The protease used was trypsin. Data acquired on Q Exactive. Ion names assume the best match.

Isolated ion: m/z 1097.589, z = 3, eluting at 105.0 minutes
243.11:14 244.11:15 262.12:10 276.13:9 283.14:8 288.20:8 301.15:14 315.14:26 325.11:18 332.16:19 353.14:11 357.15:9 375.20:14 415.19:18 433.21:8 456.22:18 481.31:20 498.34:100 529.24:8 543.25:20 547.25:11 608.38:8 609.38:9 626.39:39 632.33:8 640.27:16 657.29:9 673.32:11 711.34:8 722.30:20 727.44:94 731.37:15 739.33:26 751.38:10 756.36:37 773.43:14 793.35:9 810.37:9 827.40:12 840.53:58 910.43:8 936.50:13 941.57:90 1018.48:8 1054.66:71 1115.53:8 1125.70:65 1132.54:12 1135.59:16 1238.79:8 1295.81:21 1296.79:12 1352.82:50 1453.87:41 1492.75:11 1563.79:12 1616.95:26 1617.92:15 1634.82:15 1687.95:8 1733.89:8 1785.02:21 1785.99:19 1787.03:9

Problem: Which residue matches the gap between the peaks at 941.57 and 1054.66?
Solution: Between the peaks lies a gap of 113.09, matching leucine or isoleucine (L/I), for which the residue mass is 113.08.

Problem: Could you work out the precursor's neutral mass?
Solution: Mass (neutral) 3289.745 Da, computed as (m/z − 1.00728) × 3.

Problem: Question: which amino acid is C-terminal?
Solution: R, arginine.

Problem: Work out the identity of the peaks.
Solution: y4 = 498.34 | y6 = 727.44 | y8 = 941.57 | y9 = 1054.66 | y10 = 1125.70 | y7 = 840.53 | y13 = 1352.82 | y14 = 1453.87 | y5 = 626.39 | b7 = 756.36 | y15 = 1616.95 | b7-NH3 = 739.33 | y17 = 1785.02 | y12 = 1295.81 | b5 = 543.25 | y4-NH3 = 481.31 | internal-PAY = 332.16 | b4 = 415.19 | internal-NVNQ = 456.22 | b6-NH3 = 640.27 | b3 = 301.15 | internal-NQ = 243.11 | internal-LFN = 375.20 | b11 = 1132.54 | b8 = 827.40 | internal-PAYTGG = 547.25 | internal-FN = 262.12 | b8-NH3 = 810.37 | internal-NQN = 357.15 | b6 = 657.29 | y5-NH3 = 609.38 | b9-H2O = 910.43 | b3-H2O = 283.14 | y11 = 1238.79 | internal-PAYT = 433.21 | y16 = 1687.95 | y2 = 288.20

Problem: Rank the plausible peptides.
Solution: SNVNQNVATGFLFNPAYTGGLALTLTQPLLR 0.99

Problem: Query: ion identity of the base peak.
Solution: m/z 498.34 is due to y4, that is, the last 4 residues (PLLR), charge 1+.

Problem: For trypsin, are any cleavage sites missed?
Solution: The peptide contains none.